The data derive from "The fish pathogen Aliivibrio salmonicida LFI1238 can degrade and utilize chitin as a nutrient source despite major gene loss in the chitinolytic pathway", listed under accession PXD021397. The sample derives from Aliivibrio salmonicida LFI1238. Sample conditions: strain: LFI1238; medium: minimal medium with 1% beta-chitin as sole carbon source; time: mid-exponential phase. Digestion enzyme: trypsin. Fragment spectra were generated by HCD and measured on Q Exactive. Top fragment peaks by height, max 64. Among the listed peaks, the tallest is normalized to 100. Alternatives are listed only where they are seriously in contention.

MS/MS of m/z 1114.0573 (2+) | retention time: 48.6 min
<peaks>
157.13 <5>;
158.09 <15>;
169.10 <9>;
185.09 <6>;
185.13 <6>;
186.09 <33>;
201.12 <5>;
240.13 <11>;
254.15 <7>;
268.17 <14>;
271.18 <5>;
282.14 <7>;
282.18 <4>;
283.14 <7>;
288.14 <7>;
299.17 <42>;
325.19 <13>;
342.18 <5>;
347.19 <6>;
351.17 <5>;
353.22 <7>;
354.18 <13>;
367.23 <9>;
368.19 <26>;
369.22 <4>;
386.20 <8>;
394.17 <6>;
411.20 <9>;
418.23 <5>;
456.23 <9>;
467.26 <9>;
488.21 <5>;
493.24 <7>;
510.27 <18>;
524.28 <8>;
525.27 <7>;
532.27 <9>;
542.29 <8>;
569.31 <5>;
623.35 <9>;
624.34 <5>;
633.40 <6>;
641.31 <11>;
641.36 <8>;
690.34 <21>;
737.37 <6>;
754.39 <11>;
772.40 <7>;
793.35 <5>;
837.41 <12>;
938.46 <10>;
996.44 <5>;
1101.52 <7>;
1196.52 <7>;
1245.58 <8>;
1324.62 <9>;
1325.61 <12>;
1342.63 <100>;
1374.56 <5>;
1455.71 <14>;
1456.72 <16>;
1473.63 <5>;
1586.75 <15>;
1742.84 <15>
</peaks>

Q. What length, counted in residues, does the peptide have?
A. Its length is 22 residues.

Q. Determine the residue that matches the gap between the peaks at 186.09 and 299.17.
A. The gap comes to 113.08. The residue that fits is leucine or isoleucine (L/I), residue mass 113.08.

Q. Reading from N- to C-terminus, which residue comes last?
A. Lysine, K.

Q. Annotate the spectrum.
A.
1342.63: y13
299.17: b3
186.09: b2
368.19: b4-18
690.34: y7
1456.72: y14 13C
158.09: a2
1586.75: y15
1742.84: y17
1455.71: y14
268.17: internal LPG
837.41: y8
1325.61: y13-17
754.39: b8-18
938.46: y9
1324.62: y13-18
623.35: b7-18
532.27: y5
467.26: b5-18
386.20: b4
542.29: b6
1245.58: y12
641.36: b7
524.28: b6-18
288.14: internal GVM
772.40: b8
282.14: b3-17
525.27: b6-17
1101.52: y10
347.19: y3
185.13: internal AI
271.18: a3
201.12: internal IS
157.13: internal AI-28
418.23: y4
624.34: b7-17

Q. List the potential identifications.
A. NAISVGVMLPGSYTFGTNAAEK (confident, 99%)

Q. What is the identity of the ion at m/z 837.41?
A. The annotation at m/z 837.41 is y8, which stands for the last 8 residues (FGTNAAEK), charge 1+.

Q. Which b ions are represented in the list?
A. b2, b3, b4, b6, b7 and b8.

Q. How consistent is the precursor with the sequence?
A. The error is +0.4 ppm relative to the theoretical m/z of 1114.0568.